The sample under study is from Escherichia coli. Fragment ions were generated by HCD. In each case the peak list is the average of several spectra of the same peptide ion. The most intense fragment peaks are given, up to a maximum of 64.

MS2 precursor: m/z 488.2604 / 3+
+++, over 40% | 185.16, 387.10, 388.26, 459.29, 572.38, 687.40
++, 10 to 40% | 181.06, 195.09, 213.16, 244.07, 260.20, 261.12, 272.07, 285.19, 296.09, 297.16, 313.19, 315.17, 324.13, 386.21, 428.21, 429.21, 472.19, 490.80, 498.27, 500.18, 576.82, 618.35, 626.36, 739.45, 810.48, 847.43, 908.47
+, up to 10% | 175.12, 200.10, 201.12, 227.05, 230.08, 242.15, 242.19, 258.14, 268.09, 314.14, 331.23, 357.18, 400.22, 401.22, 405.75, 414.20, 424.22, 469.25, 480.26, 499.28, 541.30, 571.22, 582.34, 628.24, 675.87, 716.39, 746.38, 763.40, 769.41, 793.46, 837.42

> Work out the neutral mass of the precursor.
The m/z less the proton mass (1.00728), all multiplied by 3, is 1461.759 Da.

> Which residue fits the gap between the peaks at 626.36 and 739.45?
The gap is 113.09, which matches leucine or isoleucine (L/I), residue mass 113.08.

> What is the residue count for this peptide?
14 amino acid residues.

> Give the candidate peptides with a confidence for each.
IVGDGIAIKPT(ph)GNK [99%]

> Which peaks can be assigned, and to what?
837.42 (y7) | 908.47 (y8) | 213.16 (b2) | 626.36 (b7) | 739.45 (b8) | 401.22 (y4-H3PO4) | 498.27 (y5-H3PO4) | 810.48 (y8-H3PO4) | 405.75 (y8-H3PO4++) | 490.80 (y10-H3PO4++) | 576.82 (y12-H3PO4++) | 424.22 (b5-H2O) | 185.16 (a2) | 242.19 (a3) | 230.08 (internal GDG) | 242.15 (internal GIA) | 357.18 (internal DGIA) | 499.28 (y5-H3PO4 isotope)

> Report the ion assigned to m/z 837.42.
m/z 837.42 is y7: the last 7 residues (IKPTGNK), charge 1+.

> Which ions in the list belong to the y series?
y7 and y8.